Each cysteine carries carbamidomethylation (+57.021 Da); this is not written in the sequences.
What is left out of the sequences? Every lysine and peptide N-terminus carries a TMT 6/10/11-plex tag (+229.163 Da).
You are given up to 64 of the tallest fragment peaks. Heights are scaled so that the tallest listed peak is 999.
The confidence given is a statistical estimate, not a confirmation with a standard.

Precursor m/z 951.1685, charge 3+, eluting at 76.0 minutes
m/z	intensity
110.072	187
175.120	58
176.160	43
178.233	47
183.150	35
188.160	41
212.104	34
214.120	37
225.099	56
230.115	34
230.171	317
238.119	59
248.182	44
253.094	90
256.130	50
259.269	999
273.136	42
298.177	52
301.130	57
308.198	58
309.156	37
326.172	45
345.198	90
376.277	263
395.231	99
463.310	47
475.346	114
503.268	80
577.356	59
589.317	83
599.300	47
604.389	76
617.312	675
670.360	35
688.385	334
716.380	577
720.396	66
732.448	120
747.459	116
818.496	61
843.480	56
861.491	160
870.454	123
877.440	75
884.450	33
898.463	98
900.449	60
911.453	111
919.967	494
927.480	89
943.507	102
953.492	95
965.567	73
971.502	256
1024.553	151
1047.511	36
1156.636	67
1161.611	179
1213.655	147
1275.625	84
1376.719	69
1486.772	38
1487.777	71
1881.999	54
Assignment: DGTNVPGTPPLSPLDHYEQEVK (prob. 0.99)
Modified residues: only the fixed ones
Formula: C121[13C]8H201N29[15N]2O41
Precursor mass error: +1.1 ppm
Matched intensity: 59%
Bonds covered: 14 of 21
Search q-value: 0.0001
Precursor neutral mass: 2850.484 Da
Explained peaks: 110.072 immonium H, 214.120 internal-NV, 225.099 internal-DH-CO, 230.171 cleaved tag, 238.119 internal-PGT-H2O, 253.094 internal-DH, 256.130 internal-PGT, 273.136 internal-HY-CO, 298.177 internal-PLS, 301.130 internal-HY, 308.198 internal-PPL, 326.172 internal-PLD, 345.198 b1, 376.277 y1, 395.231 internal-PPLS, 475.346 y2, 503.268 b3, 589.317 a4, 599.300 b4-H2O, 604.389 y3, 617.312 b4, 688.385 a5, 716.380 b5, 732.448 y4, 843.480 y5-H2O, 861.491 y5, 870.454 b7, 943.507 a8, 953.492 b8-H2O, 971.502 b8, 1024.553 y6, 1161.611 y7, 1486.772 y10

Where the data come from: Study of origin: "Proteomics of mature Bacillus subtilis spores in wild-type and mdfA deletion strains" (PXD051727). The sample material stems from Bacillus subtilis PY79. Proteins were subjected to digestion with trypsin. Spectra were acquired on Orbitrap Fusion.